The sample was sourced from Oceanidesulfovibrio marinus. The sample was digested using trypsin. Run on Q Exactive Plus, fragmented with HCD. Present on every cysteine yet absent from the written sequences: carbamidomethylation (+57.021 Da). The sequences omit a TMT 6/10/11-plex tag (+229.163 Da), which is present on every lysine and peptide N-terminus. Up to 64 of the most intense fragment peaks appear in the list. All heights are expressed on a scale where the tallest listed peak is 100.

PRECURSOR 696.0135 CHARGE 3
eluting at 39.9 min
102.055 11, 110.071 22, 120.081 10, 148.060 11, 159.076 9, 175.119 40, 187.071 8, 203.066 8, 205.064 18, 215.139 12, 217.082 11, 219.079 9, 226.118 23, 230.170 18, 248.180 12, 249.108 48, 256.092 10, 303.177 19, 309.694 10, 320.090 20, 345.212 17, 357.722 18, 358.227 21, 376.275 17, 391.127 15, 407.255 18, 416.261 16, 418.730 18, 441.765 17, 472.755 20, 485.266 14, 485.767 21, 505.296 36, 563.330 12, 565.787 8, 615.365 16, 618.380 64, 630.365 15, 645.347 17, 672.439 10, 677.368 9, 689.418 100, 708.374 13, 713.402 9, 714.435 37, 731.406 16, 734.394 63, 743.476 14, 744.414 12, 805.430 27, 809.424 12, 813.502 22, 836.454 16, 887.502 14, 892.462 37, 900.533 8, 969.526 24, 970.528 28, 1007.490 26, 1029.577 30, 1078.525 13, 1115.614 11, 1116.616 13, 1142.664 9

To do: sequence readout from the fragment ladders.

Given a precursor m/z of 696.0135 and a charge of 3+, the neutral mass equals 2085.019 Da.

The y-ion series, read from the C-terminus, with a start of 19.018 (water plus a proton):
y1 175.119: +156.101 = R
y2 303.177: +128.058 = Q
y3 416.261: +113.084 = L/I
y4 563.330: +147.069 = F
y5 677.368: +114.038 = N
y6 734.394: +57.026 = G
y7 805.430: +71.036 = A
y8 892.462: +87.032 = S
y9 1007.490: +115.028 = D
y10 1078.525: +71.035 = A
Remainder from the last y ion to MH+: 1007.50 = a gap that this step does not resolve

b series, read from the N-terminus, beginning at a proton (1.007):
b1 358.227: +357.220 = Q with the terminal +229.16
b2 505.296: +147.069 = F
b3 618.380: +113.084 = L/I
b4 689.418: +71.038 = A
b5 836.454: +147.036 = M(+15.99)

The complement of y 1078.525 lies 172.05 from b 836.454: a gap (could be D + G, in either order)

Together the steps give QFLAM(+15.99)<172.05>ADSAGNFLQR, with each open stretch written as its mass. Leu and Ile weigh the same, so both are written L.

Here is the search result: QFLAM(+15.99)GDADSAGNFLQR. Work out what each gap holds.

172.05 Da is GD, whose residues add up to 172.048.
Whole peptide: calculated 2085.015 Da, measured 2085.019.

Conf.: confident, 99%
Annotated peaks: immonium F 120.081 | y1 175.119 | cleaved tag 230.170 | y2 303.177 | internal M(+15.99)GD 320.090 | b1 358.227 | internal AM(+15.99)GD 391.127 | y3 416.261 | b2 505.296 | y4 563.330 | b3 618.380 | y5 677.368 | b4 689.418 | y6 734.394 | y7 805.430 | b5 836.454 | y8 892.462 | y9 1007.490 | y10 1078.525
Probable second peptide in the scan: TVGAGVVSEITE [z=2] - y1 148.060 | y2 249.108 | b5 615.365 | b6 714.435 | b7 813.502 | b8 900.533 | b9 1029.577 | b10 1142.664